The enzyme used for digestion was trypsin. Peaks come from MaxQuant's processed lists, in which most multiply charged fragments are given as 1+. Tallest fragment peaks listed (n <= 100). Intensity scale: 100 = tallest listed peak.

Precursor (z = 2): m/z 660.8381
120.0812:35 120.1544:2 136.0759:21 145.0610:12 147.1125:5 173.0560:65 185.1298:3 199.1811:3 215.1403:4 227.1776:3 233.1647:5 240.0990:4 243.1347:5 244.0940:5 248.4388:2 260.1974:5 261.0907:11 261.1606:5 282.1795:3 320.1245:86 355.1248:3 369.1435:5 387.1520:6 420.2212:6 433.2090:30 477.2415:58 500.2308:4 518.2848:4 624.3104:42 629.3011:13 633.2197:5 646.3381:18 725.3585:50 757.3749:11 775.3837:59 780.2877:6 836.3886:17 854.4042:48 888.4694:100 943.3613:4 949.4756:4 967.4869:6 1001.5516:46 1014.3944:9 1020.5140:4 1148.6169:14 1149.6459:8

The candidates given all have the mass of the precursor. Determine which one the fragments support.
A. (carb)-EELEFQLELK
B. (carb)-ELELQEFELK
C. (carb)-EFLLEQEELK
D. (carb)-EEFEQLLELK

C, namely (carb)-EFLLEQEELK. The counts of b and y ions that match are 4 for A, 4 for B, 11 for C and 4 for D.

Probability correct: 0.90
Peak annotations: {"y1 +K": 147.11, "y2 +L": 260.20, "y4 +EE": 518.28, "y5 +Q": 646.34, "y6 +E": 775.38, "y7 +L": 888.47, "y8 +L": 1001.55, "y9 +F": 1148.62, "b1 +(carb)-E": 173.06, "b2 +F": 320.12, "b3 +L": 433.21, "y6-18": 757.37, "a1": 145.06, "internal-LL-28": 199.18, "internal-LE-28": 215.14, "internal-LL": 227.18, "internal-FL-28": 233.16, "internal-LE": 243.13, "internal-FL": 261.16, "internal-EQE-18": 369.14, "internal-EQE": 387.15, "Imm-F": 120.08}